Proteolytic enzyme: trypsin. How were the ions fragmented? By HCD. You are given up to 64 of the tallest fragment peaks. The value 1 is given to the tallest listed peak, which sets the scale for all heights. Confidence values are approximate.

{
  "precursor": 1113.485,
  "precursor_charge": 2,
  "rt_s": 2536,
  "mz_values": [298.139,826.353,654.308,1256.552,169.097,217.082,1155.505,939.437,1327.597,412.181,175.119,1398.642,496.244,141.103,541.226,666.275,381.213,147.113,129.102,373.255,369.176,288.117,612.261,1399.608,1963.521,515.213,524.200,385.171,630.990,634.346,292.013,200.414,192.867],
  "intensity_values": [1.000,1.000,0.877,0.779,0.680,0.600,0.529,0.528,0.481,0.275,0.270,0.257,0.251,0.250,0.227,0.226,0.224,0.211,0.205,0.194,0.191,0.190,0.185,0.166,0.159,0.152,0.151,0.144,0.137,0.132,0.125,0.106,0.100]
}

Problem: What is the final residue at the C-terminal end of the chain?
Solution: Lysine, K.

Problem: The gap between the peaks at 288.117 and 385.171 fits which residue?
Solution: The observed gap, 97.054, agrees with the residue mass of proline (P), 97.053.

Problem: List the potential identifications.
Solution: SEAPAENEAATSELGDSADSFK (99%)

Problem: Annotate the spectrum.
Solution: 129.102 y1-H2O, 141.103 int(AP-CO), 147.113 y1, 169.097 int(AP), 217.082 b2, 288.117 b3, 298.139 int(EAP), 369.176 int(EAPA), 381.213 y3, 385.171 b4, 412.181 int(PAEN), 496.244 y4, 541.226 int(PAENE), 612.261 int(PAENEA), 654.308 y6, 826.353 y8, 939.437 y9, 1155.505 y11, 1256.552 y12, 1327.597 y13, 1398.642 y14

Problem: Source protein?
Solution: C2 domain-containing protein 3 (C2CD3, Q4AC94), residues 2205 to 2226.